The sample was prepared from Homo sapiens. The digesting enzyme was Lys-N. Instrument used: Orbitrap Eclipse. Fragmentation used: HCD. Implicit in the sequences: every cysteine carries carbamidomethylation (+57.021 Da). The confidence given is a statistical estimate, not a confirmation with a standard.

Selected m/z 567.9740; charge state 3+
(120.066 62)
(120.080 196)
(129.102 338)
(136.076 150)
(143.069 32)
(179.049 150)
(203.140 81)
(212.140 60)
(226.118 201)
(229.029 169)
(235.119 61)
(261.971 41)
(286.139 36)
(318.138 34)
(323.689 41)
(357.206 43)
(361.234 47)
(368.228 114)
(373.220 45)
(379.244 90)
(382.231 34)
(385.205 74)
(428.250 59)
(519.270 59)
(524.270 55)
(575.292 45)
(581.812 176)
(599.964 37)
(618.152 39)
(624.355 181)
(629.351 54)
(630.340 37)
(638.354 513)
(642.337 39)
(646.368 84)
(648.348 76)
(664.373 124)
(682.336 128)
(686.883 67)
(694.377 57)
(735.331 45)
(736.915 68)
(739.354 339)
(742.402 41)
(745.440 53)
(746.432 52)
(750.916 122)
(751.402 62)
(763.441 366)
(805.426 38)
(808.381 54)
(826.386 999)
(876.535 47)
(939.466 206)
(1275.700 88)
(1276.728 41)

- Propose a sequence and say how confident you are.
  KIHPTSVISGYRLAC
Confidence in the match: firm, 99%

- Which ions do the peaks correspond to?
  136.076 [imm Y], 179.049 [y1], 235.119 [int(HP)], 286.139 [int(PTS)], 323.689 [b6-H2O 2+], 361.234 [b3-H2O], 373.220 [b7-H2O 2+], 379.244 [b3], 382.231 [b7 2+], 385.205 [int(PTSV)], 519.270 [y4], 646.368 [b6-H2O], 664.373 [b6], 682.336 [y5], 739.354 [y6], 745.440 [b7-H2O], 746.432 [b7-NH3], 763.441 [b7], 808.381 [y7-H2O], 826.386 [y7], 876.535 [b8], 939.466 [y8]

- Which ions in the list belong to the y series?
  y1, y4, y5, y6, y7 and y8.

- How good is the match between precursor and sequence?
  The error is -1.8 ppm relative to the theoretical m/z of 567.9750.

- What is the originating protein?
  T-complex protein 1 subunit alpha (TCP1, P17987), residues 111 to 125.